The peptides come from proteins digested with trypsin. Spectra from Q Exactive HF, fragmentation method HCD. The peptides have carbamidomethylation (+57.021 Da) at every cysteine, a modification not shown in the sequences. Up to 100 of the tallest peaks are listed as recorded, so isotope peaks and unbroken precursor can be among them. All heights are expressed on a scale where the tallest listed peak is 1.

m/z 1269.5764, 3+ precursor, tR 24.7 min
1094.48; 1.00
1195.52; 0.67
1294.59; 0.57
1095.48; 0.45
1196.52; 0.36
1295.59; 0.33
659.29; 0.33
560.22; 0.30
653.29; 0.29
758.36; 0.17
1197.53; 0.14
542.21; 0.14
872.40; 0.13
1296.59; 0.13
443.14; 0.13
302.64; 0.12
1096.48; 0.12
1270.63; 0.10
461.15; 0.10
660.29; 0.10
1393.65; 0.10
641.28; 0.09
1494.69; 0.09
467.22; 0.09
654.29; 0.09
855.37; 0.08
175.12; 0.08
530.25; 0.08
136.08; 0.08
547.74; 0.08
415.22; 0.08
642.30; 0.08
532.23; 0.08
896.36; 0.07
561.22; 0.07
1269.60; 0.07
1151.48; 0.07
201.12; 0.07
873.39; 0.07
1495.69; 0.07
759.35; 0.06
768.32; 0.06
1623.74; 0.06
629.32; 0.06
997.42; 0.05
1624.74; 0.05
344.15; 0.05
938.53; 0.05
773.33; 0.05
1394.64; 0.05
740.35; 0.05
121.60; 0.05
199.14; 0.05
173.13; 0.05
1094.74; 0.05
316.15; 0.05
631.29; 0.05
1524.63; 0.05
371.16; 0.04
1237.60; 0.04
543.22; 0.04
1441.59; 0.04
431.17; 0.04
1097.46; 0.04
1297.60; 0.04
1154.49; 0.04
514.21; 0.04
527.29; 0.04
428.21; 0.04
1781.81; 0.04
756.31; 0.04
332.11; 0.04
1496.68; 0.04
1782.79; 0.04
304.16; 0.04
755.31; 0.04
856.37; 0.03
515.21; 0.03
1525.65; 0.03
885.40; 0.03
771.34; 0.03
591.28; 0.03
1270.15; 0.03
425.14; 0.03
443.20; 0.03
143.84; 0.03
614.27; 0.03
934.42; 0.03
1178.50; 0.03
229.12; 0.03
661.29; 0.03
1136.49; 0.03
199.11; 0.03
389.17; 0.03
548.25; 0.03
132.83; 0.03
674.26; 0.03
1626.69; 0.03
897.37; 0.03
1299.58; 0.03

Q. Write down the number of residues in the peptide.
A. Residue count: 36.

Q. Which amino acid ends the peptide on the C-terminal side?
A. Arginine, written R.

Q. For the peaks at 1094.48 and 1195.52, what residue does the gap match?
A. Here the gap is 101.04, a match for threonine (T) with its residue mass of 101.05.

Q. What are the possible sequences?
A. EDTDVVVNPTTGAVDEYGYSAETVVTPTGADGEYER
Reliability: secure

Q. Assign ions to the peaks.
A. 136.08 [Imm-Y]; 173.13 [int TV-CO]; 175.12 [y1]; 199.11 [int PT]; 199.14 [int VV]; 201.12 [int TV]; 304.16 [y2]; 316.15 [int TDV]; 332.11 [int DTD]; 344.15 [int VDE]; 389.17 [int SAET]; 415.22 [int TDVV]; 428.21 [int PTTGA]; 431.17 [int DTDV]; 443.14 [b4-H2O]; 461.15 [b4]; 467.22 [y3]; 527.29 [int PTTGAV]; 532.23 [a5]; 542.21 [b5-H2O]; 547.74 [y10 2+]; 560.22 [b5]; 561.22 [b5 13C]; 631.29 [a6]; 641.28 [b6-H2O]; 653.29 [y5]; 654.29 [y5 13C]; 659.29 [b6]; 660.29 [b6 13C]; 661.29 [b6 13C2]; 740.35 [b7-H2O]; 758.36 [b7]; 768.32 [y6]; 855.37 [b8-NH3]; 856.37 [b8-NH3 13C]; 872.40 [b8]; 896.36 [y8]; 897.37 [y8 13C]; 997.42 [y9]; 1094.48 [y10]; 1095.48 [y10 13C]; 1096.48 [y10 13C2]; 1178.50 [y11-NH3]; 1195.52 [y11]; 1196.52 [y11 13C]; 1197.53 [y11 13C2]; 1294.59 [y12]; 1295.59 [y12 13C]; 1296.59 [y12 13C2]; 1297.60 [y12 13C3]; 1393.65 [y13]; 1394.64 [y13 13C]; 1494.69 [y14]; 1495.69 [y14 13C]; 1496.68 [y14 13C2]; 1623.74 [y15]; 1624.74 [y15 13C]; 1781.81 [y17]